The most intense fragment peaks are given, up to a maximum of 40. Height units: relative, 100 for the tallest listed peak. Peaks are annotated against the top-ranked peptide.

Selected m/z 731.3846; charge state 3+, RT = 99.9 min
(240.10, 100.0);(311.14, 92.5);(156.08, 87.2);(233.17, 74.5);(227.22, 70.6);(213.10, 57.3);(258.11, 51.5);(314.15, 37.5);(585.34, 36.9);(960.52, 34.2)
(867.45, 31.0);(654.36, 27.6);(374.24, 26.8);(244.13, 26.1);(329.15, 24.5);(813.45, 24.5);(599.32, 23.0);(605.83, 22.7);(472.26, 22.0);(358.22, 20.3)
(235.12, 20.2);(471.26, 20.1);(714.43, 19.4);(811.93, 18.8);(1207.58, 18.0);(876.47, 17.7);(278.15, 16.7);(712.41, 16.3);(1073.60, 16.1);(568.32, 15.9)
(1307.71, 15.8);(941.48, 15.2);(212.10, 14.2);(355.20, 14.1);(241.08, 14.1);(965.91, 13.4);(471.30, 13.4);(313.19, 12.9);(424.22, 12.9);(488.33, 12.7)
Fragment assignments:
m/z 156.08: y1
m/z 213.10: y2
m/z 314.15: y3
m/z 599.32: y6
m/z 712.41: y7
m/z 813.45: y8
m/z 960.52: y9
m/z 1073.60: y10
m/z 605.83: y11++
m/z 1307.71: y12
m/z 654.36: y12++
m/z 811.93: y15++
m/z 258.11: b2
m/z 329.15: b3
m/z 867.45: y16-NH3++
m/z 240.10: b2-H2O
m/z 241.08: b2-NH3
m/z 311.14: b3-H2O
m/z 424.22: b4-H2O
m/z 235.12: internal PH
m/z 313.19: internal QAL
Hits:
#1 EQALQEVSPHLFTIATLTGH | 99%
Molecular formula: C98H154N26O31
Monoisotopic mass: 2191.1273 Da
Matched intensity: 61%
Backbone bonds with an ion: 13 of 19
Neutral mass: 2191.132 Da
Peptide ends: one end was not made by the enzyme
Order not fixed by the main ion series: E1-Q2, L4-Q5, E6-S8, A15-L17

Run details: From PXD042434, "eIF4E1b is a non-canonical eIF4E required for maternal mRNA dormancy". Sample organism: Danio rerio. The peptides come from proteins digested with trypsin. Fragmentation was done with HCD.